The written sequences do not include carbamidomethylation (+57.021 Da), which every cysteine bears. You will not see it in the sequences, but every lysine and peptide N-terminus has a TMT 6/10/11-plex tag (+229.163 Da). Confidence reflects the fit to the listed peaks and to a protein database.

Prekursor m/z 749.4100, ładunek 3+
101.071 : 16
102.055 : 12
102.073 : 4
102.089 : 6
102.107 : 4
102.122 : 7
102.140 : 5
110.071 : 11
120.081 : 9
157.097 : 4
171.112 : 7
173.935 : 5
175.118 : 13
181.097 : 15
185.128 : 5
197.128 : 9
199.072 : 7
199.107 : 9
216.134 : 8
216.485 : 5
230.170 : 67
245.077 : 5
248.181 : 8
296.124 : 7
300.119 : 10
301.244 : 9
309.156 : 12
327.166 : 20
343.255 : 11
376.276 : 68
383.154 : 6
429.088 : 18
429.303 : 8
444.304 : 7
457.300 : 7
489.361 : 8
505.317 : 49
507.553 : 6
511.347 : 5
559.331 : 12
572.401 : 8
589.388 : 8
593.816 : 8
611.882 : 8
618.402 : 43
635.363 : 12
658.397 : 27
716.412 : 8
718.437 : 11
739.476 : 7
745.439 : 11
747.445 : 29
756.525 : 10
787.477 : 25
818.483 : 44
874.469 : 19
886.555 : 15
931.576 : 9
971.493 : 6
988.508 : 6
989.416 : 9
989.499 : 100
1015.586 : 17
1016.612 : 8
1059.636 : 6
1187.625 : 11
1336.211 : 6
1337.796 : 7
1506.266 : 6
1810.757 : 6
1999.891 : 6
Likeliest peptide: LESVSEDPTQLAEIEK (99%)
Mods: only the fixed ones; Molecular formula: C92[13C]8H166N20[15N]2O35; Calculated mass: 2245.2095 Da; Mass error: -0.6 ppm; Explained intensity: 61%; Bond coverage: 13 of 15; Precursor neutral mass: 2245.208 Da; Order taken from the database: E2-S3, P8-T9
Identified fragments:
- y1, 376.276
- y2, 505.317
- y3, 618.402
- y4, 747.445
- y5, 818.483
- y6, 931.576
- y7, 1059.636
- b1, 343.255
- b3, 559.331
- b4, 658.397
- b5, 745.439
- b6, 874.469
- b7, 989.499
- b7-H2O, 971.493
- a2, 444.304
- internal PT-CO, 171.112
- internal PT-H2O, 181.097
- internal LA, 185.128
- internal PT, 199.107
- internal ED, 245.077
- internal PTQ-H2O, 309.156
- internal PTQ, 327.166
- Q immonium, 101.071
- E immonium, 102.055
- whole tag, 230.170

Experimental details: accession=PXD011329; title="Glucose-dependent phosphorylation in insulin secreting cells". Taxon: Rattus norvegicus. Enzymatic digestion was performed using trypsin. What were the spectra measured on? LTQ Orbitrap Elite.